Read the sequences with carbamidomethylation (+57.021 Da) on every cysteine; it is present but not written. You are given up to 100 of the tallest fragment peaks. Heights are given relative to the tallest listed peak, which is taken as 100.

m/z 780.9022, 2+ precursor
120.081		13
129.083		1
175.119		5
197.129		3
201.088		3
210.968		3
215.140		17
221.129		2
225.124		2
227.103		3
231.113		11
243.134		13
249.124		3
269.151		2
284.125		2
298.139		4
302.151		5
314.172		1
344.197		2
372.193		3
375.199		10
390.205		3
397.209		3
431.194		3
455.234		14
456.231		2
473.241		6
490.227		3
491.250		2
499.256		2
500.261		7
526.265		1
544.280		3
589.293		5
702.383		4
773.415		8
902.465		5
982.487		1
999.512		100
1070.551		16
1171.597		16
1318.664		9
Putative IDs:
#1 EIFTAPEALVDAER | almost certain, 99%
Formula: C69H109N17O24
Theoretical neutral mass: 1559.7831 Da
Intensity explained: 87%
Cleavages seen: 11 of 13
Protein match: Uncharacterized protein (BruAb1_1798, Q57B70)
Species: Brucella abortus
Order taken from the database: E1-I2, A12-E13
Ion assignments: 175.119 (y1 +R) | 375.199 (y3 +AE) | 490.227 (y4 +D) | 589.293 (y5 +V) | 702.383 (y6 +L) | 773.415 (y7 +A) | 902.465 (y8 +E) | 999.512 (y9 +P) | 500.261 (y9++) | 1070.551 (y10 +A) | 1171.597 (y11 +T) | 1318.664 (y12 +F) | 243.134 (b2 +EI) | 390.205 (b3 +F) | 491.250 (b4 +T) | 982.487 (y9-NH3) | 225.124 (b2-H2O) | 372.193 (b3-H2O) | 473.241 (b4-H2O) | 544.280 (b5-H2O) | 215.140 (a2) | 201.088 (int EA) | 221.129 (int FT-CO) | 227.103 (int PE) | 231.113 (int FT-H2O) | 249.124 (int FT) | 298.139 (int APE) | 314.172 (int EAL) | 120.081 (immonium F)

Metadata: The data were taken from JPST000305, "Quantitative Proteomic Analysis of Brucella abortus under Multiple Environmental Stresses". The analysed material came from Brucella abortus. Sample details: strain: 104-M; material: cells. Cleavage enzyme: trypsin. These spectra were measured on Q Exactive.